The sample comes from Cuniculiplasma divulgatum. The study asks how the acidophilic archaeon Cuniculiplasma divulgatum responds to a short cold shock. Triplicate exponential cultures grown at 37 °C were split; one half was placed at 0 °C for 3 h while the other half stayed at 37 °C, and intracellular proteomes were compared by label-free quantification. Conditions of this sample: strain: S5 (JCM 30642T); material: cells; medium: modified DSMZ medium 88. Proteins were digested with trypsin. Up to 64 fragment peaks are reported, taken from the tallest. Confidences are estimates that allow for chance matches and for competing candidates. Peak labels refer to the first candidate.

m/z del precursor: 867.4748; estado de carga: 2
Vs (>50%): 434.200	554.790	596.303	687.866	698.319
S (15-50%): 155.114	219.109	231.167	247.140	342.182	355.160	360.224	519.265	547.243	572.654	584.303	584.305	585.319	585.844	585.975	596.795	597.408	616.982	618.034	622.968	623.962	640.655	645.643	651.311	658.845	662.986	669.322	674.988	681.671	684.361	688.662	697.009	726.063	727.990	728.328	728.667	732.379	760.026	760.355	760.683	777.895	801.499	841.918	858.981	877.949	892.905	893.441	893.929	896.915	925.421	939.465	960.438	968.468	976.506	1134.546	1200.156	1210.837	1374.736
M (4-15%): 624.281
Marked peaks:
ion	m/z
y9	976.506
y13	1374.736
y13^2+	687.866
b2	247.140
b3	360.224
parent-NH3^2+	858.981
Sequence: VFIPSTIGVYGPEVQK
Confidence: low, 60%